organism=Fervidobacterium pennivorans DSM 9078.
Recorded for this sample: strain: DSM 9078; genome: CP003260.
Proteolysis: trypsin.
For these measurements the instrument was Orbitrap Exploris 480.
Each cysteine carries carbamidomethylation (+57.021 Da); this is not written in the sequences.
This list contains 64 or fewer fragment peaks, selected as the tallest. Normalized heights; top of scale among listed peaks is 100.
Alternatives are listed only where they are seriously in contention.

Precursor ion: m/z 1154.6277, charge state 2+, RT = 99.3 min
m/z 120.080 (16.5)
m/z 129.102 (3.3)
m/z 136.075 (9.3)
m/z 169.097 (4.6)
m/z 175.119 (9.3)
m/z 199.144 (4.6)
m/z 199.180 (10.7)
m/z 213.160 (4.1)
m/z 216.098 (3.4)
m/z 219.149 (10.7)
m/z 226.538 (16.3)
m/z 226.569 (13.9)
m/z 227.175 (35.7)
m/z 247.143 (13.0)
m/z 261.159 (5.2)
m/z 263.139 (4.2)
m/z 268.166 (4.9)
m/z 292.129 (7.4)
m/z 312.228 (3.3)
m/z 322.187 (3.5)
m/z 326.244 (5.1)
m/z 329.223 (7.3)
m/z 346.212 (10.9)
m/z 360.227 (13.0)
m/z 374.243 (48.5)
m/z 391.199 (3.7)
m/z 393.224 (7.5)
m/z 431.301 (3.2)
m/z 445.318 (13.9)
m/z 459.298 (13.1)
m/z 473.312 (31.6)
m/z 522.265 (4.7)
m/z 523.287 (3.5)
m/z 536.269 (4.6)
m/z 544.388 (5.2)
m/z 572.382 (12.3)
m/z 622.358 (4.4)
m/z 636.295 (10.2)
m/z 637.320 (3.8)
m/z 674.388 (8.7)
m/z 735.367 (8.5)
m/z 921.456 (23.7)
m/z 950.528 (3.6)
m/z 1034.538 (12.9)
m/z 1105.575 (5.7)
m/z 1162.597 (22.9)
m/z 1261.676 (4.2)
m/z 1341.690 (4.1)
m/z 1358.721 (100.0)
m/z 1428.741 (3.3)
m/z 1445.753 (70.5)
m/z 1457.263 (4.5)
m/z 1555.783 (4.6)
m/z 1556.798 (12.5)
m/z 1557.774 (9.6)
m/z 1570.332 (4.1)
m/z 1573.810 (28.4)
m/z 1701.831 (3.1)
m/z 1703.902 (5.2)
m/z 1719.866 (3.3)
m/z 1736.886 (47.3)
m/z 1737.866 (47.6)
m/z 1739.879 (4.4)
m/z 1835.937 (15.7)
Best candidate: LLFVVYQSPVGAIWVNEAFR, probability 99%
PTMs: none
Chemical formula: C112H166N26O27
Monoisotopic mass: 2307.2416 Da
Explained intensity: 77%
Bond coverage: 16 of 19
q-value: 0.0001
From protein: Uncharacterized protein involved in the oxidation of intracellular sulfur (Ferpe_0828, H9UBQ1)
Location: 8-27
Organism: Fervidobacterium pennivorans
Order taken from the database: W14-N16
Explained peaks: imm F (120.080), imm Y (136.075), y(1) (175.119), int(VV) (199.144), a(2) (199.180), int(QS) (216.098), int(FV-CO) (219.149), b(2) (227.175), int(FV) (247.143), int(LF) (261.159), int(VY) (263.139), int(YQ) (292.129), y(2) (322.187), int(FVV) (346.212), int(LFV) (360.227), b(3) (374.243), int(VYQ) (391.199), y(3) (393.224), a(4) (445.318), int(LFVV) (459.298), b(4) (473.312), y(4) (522.265), a(5) (544.388), b(5) (572.382), y(7) (921.456), b(8) (950.528), y(8) (1034.538), y(9) (1105.575), y(10) (1162.597), y(11) (1261.676), y(12)-NH3 (1341.690), y(12) (1358.721), y(13) (1445.753), y(14)-NH3 (1556.798), y(14) (1573.810), y(15) (1736.886), y(16) (1835.937)